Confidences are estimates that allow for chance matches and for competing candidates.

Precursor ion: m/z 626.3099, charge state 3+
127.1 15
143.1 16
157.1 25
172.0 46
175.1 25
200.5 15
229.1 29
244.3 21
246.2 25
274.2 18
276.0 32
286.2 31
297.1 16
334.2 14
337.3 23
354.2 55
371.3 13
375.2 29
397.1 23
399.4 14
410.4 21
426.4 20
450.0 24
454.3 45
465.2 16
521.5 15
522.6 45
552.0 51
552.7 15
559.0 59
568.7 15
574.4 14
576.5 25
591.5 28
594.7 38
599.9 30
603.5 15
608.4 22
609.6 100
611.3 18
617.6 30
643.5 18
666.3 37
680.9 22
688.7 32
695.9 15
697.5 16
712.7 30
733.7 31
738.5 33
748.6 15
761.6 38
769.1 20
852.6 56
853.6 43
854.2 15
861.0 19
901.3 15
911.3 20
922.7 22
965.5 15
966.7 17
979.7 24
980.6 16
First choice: RAPEPPIHGPEGFEGMR (prob. 99%)
Mods: none | Monoisotopic mass: 1875.9050 Da | Intensity explained: 18% | Cleavages seen: 6 of 16 | Source protein: Methionine aminopeptidase (map, A0A1S1P462) | Protein's organism: Methylorubrum extorquens | Order taken from the database: A2-E4, P5-I7, G9-E11, G12-M16
Labelled peaks: 559.0 = y10^2+ | 454.3 = b4 | 761.6 = b7 | 712.7 = y13^2+ | 591.5 = b11^2+ | 157.1 = y1-H2O | 175.1 = y1 | 450.0 = b8^2+ | 861.0 = y16^2+ | 297.1 = a3

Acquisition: The biological source of the sample is Methylorubrum extorquens PA1. Sample details: strain: PA1; material: bacterial cells. Proteins were subjected to digestion with trypsin. Instrument: Orbitrap Fusion, HCD. The fragment scans are low resolution (about ±0.5 m/z).